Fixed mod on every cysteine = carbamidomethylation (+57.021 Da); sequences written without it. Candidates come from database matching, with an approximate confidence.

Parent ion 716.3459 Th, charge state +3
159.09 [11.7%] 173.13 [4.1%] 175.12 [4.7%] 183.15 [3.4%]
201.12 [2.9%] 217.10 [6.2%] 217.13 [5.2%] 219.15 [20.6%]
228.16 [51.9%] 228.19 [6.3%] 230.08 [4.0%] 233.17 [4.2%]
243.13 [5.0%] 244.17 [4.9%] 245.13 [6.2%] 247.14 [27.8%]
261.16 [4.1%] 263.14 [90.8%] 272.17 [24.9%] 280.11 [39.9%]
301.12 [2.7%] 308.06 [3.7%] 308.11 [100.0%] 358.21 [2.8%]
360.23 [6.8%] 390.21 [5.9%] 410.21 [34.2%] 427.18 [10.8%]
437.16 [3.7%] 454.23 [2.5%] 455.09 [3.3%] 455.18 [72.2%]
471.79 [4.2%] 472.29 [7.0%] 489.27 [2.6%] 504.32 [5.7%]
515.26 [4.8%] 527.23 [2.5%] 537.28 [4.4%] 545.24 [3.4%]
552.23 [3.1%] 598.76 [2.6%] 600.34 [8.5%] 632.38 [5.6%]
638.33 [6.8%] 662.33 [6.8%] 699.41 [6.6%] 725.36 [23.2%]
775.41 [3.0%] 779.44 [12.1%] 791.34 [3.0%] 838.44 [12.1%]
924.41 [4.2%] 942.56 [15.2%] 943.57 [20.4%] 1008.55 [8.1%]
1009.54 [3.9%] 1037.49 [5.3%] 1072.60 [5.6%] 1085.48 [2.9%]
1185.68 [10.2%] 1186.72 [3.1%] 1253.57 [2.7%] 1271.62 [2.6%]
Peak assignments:
ion	m/z
y6	725.36
y7	838.44
imm. W	159.09
y9	1008.55
y5	638.33
y3	390.21
y1	175.12
y4	537.28
b5	545.24
b7-H2O	791.34
b5-H2O	527.23
What it could be:
* (+26)-LGSTCYTSGWGLISTFTNR	40%
* something else	60%

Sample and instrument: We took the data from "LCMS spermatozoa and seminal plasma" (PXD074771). Source organism: Equus caballus. Sample details: material: seminal plasma. Protease used: trypsin. For these measurements the instrument was Q Exactive HF and fragmentation was done by HCD.